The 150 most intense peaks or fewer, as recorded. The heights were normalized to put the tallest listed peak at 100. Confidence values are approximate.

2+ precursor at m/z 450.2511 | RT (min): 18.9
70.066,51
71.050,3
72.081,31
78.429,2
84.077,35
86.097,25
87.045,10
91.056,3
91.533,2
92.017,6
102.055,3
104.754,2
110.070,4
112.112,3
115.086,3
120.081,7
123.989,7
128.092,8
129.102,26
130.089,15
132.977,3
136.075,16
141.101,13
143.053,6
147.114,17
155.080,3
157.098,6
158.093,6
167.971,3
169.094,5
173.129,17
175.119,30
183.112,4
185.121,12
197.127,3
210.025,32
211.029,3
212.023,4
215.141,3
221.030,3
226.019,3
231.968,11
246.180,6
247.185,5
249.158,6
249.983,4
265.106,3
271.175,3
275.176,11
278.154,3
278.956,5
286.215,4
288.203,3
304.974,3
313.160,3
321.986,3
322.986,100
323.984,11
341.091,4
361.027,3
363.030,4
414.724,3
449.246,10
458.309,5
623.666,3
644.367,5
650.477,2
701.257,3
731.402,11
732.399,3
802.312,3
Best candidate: APSGEVAIR
ID confidence: 99%
Monoisotopic mass: 898.4872 Da
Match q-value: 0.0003
Organism: Mus musculus
Observed mass: 898.488 Da
Residues whose order the peaks leave open: G4-E5, V6-A7
Peak annotations: y1 (175.119); y2 (288.203); y4 (458.309); y6 (644.367); y7 (731.402); y8++ (414.724); b2 (169.094); y1-NH3 (158.093); y2-NH3 (271.175); a2 (141.101); P immonium (70.066); V immonium (72.081); L/I immonium (86.097); E immonium (102.055); y7 isotope (732.399)

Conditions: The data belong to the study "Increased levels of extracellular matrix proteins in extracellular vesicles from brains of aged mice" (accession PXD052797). Sample species: Mus musculus. Protein cleavage by trypsin. Spectrometer: Q Exactive HF.